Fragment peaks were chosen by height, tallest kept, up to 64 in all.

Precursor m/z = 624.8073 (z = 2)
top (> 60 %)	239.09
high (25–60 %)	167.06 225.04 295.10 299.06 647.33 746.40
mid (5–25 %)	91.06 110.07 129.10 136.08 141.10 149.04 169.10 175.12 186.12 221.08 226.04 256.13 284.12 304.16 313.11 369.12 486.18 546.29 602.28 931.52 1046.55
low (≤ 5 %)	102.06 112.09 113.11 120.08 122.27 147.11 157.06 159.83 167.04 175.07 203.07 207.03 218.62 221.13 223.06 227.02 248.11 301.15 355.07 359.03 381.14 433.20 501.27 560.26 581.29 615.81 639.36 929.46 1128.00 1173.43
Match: SDDK(+57.02)VTLEER - 0.75 / none of these - 0.25
Matched peaks:
mz,ion
102.06,immonium E
112.09,immonium R-NH3
175.07,a2
175.12,y1
203.07,b2
304.16,y2
433.20,y3
486.18,b4-NH3
501.27,int. DK(+57.02)VT
546.29,y4
581.29,y9++
602.28,b5
615.81,precursor-H2O++
647.33,y5
746.40,y6
931.52,y7
1046.55,y8

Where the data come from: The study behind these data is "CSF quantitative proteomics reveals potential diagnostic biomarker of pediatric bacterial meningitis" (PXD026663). The origin of the sample is Homo sapiens. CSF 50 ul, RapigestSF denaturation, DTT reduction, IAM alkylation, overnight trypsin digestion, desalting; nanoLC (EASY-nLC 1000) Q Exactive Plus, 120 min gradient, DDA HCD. Sample details: material: cerebrospinal fluid. For digestion, trypsin was used. The peak lists were processed by MaxQuant, which moves fragments of known charge to their 1+ m/z.